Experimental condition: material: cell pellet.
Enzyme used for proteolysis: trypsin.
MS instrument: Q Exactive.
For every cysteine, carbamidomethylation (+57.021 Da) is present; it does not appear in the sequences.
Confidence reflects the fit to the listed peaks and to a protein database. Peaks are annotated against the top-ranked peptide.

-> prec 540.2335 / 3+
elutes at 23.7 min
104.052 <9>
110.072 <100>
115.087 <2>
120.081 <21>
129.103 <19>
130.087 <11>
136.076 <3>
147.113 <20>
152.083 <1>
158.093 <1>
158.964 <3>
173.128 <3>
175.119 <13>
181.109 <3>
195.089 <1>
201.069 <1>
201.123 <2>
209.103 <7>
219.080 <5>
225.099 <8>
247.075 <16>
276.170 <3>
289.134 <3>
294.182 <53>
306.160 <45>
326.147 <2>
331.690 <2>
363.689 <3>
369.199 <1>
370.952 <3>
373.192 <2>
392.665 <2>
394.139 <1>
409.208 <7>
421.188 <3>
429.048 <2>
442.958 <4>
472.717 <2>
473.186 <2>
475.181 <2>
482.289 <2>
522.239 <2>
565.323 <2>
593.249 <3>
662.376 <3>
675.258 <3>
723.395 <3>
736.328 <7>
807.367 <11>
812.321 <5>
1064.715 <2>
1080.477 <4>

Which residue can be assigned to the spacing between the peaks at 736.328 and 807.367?
With a residue mass of 71.037, alanine (A) matches the gap of 71.039.

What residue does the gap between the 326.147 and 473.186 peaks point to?
With a residue mass of 147.035, methionine (M) with oxidation matches the gap of 147.039.

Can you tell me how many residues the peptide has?
Peptide length = 14 residues.

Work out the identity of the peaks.
Imm-M 104.05 | Imm-H 110.07 | y1-NH3+ 158.09 | internal TV-CO 173.13 | y1+ 175.12 | internal AH-CO 181.11 | internal TV 201.12 | internal AH 209.10 | internal DM-CO 219.08 | b2+ 225.10 | internal DM 247.08 | y2-NH3+ 289.13 | y2+ 306.16 | b3+ 326.15 | y3+ 421.19 | y8++ 472.72 | b4+ 473.19 | b6+ 675.26 | y6+ 736.33 | y7+ 807.37 | b7+ 812.32

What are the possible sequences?
HSTM(ox)MAHATVDDMR
Assignment confidence: 0.85
Competing matches: HSTMM(ox)AHATVDDMR - 0.15
The doubt is over which residue is modified.

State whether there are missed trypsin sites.
No site was missed.

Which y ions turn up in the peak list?
y1, y2, y3, y6, y7 and y8.

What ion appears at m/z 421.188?
m/z: 421.188 | Ion: y3+ | Description: the last 3 residues (DMR), charge 1+

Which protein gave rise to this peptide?
Lipoprotein (TPHV1_20210, A0A0B7GT70, Treponema phagedenis), residues 127 to 140 (other genes whose proteins hold it: 1).